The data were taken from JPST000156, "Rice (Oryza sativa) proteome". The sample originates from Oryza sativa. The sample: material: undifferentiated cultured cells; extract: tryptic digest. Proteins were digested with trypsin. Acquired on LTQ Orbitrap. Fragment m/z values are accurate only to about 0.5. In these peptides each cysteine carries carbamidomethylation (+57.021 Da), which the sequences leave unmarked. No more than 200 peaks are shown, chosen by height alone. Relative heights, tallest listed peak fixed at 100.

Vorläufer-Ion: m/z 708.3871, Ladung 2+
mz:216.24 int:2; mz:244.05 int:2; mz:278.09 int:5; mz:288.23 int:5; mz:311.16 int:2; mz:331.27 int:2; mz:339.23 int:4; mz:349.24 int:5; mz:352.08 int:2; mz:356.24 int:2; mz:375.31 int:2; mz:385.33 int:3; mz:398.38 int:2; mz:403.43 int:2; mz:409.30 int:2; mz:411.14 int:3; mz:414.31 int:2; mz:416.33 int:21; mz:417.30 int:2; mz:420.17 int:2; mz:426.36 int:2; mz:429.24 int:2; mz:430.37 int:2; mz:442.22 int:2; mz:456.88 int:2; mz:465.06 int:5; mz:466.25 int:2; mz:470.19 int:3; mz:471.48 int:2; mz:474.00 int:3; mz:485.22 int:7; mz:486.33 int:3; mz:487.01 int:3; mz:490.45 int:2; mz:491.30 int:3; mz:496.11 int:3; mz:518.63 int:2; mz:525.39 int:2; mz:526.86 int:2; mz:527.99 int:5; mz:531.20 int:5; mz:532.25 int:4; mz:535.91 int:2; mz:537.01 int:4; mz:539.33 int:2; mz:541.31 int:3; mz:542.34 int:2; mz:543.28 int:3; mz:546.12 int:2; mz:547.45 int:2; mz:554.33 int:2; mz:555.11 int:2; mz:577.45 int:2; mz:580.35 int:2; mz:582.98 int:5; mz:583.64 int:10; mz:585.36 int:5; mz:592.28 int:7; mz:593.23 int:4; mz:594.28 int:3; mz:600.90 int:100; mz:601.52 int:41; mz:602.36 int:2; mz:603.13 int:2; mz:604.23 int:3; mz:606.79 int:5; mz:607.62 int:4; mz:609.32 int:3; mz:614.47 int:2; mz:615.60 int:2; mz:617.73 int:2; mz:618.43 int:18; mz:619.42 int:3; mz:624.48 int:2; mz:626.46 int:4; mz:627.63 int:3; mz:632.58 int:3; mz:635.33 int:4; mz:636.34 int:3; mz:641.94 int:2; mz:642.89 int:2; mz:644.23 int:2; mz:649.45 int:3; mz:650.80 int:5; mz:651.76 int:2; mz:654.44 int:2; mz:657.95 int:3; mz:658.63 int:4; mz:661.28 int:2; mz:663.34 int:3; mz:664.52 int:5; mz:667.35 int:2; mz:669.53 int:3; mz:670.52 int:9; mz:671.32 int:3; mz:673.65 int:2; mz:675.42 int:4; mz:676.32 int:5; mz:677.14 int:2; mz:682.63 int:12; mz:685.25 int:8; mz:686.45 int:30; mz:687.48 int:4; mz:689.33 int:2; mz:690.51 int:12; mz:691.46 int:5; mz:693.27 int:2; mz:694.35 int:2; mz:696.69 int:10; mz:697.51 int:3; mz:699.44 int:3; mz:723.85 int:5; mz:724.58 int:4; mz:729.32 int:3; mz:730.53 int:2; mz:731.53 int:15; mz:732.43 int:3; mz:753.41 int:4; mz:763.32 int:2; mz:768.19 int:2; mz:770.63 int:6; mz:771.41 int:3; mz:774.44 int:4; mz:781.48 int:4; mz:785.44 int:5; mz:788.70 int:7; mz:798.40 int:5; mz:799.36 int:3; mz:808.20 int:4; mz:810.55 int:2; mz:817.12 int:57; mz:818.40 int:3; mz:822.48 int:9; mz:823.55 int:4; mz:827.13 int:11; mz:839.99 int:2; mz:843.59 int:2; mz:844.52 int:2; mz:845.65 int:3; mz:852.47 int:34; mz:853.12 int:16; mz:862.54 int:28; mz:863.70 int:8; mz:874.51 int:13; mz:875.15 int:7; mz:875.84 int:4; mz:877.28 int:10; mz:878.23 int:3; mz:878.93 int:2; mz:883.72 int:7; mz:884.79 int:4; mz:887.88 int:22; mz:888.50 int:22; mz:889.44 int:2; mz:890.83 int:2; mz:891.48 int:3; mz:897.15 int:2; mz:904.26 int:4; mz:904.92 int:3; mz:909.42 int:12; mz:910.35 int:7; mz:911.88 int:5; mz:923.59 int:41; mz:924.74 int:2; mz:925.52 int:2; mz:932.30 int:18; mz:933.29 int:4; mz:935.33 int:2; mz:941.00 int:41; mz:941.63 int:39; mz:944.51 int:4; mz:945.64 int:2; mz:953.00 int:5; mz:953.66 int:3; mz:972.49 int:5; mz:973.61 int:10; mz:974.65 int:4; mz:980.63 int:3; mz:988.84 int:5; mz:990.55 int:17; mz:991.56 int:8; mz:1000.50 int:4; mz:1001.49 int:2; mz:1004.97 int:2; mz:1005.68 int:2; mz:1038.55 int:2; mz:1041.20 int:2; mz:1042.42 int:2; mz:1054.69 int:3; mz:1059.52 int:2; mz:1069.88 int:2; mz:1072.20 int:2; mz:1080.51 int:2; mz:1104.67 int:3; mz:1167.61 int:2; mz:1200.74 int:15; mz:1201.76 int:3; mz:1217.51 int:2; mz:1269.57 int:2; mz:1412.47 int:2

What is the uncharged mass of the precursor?
With 1.00728 as the proton mass, (m/z − 1.00728) × 2 = 1414.760 Da.

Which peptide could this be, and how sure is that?
TNPLQMISDLRK
Estimated confidence: 0.99
Other contenders: nothing close

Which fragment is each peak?
y3 at 416.33 | y3 M+1 at 417.30 | b4 at 426.36 | b5 at 554.33 | y10++ at 600.90 | y5 at 618.43 | y5 M+1 at 619.42 | y6 at 731.53 | y6 M+1 at 732.43 | b7-NH3 at 781.48 | b7 at 798.40 | b7 M+1 at 799.36 | y7 at 862.54 | y7 M+1 at 863.70 | y8-NH3 at 973.61 | y8-NH3 M+1 at 974.65 | y8 at 990.55 | y8 M+1 at 991.56 | b9 at 1000.50 | b9 M+1 at 1001.49 | y10 at 1200.74 | y10 M+1 at 1201.76

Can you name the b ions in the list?
b4, b5, b7 and b9.